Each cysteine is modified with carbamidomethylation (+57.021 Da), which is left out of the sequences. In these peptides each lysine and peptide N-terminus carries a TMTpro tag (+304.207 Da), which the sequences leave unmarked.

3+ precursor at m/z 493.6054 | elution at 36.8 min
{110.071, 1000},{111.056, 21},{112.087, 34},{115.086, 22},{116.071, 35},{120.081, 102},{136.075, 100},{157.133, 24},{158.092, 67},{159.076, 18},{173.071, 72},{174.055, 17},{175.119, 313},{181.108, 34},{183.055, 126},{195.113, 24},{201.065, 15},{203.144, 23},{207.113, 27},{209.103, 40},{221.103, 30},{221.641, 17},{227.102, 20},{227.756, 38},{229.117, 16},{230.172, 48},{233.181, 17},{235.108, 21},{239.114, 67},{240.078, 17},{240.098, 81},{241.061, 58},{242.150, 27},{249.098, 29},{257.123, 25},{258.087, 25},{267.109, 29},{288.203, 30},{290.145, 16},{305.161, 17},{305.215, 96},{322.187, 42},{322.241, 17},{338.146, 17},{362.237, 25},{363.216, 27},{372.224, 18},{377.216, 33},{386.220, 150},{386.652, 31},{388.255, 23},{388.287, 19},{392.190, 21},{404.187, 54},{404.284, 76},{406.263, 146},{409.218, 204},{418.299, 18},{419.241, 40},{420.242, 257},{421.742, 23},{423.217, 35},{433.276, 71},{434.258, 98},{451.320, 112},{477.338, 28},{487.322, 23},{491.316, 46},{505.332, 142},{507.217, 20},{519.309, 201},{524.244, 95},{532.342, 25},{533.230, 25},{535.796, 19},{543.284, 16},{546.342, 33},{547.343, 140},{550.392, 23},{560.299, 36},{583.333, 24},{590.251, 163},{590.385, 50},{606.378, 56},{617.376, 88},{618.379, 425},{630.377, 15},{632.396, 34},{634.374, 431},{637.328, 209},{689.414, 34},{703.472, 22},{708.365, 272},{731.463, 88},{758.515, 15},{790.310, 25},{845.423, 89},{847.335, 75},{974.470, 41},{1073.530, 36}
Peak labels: 175.119 [y1] | 322.187 [y2] | 409.218 [y3] | 524.244 [y4] | 637.328 [y5] | 708.365 [y6] | 845.423 [y7] | 423.217 [y7++] | 974.470 [y8] | 1073.530 [y9] | 406.263 [b1] | 505.332 [b2] | 634.374 [b3] | 386.220 [b4++] | 421.742 [b5++] | 535.796 [b7++] | 158.092 [y1-NH3] | 305.161 [y2-NH3] | 392.190 [y3-NH3] | 507.217 [y4-NH3] | 487.322 [b2-H2O] | 377.216 [b4-H2O++] | 477.338 [a2] | 606.378 [a3] | 181.108 [HA-CO internal] | 207.113 [SF-CO internal] | 209.103 [HA internal] | 229.117 [VE internal] | 235.108 [SF internal] | 239.114 [EH-CO internal] | 249.098 [EH-H2O internal] | 267.109 [EH internal] | 338.146 [EHA internal] | 110.071 [H immonium] | 112.087 [R-NH3 immonium] | 120.081 [F immonium] | 305.215 [intact tag]
Proposed peptides:
#1 TVEHAIDSFR: good
Mods: only the fixed ones
Explained intensity: 54%
Source protein: U4/U6.U5 tri-snRNP-associated protein 1 (SART1, O43290)
Location: 258-267
Precursor neutral mass: 1477.794 Da
Peptide ends: one end was not made by the enzyme
Residues the ladder does not order: none

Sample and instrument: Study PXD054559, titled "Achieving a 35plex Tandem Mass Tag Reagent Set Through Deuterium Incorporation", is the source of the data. The sample was taken from Homo sapiens. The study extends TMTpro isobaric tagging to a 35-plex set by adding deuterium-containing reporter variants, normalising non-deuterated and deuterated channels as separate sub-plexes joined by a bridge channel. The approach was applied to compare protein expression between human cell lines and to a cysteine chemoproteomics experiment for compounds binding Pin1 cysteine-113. Conditions of this sample: material: cells. Proteins were subjected to digestion with trypsin. Frag. method: HCD.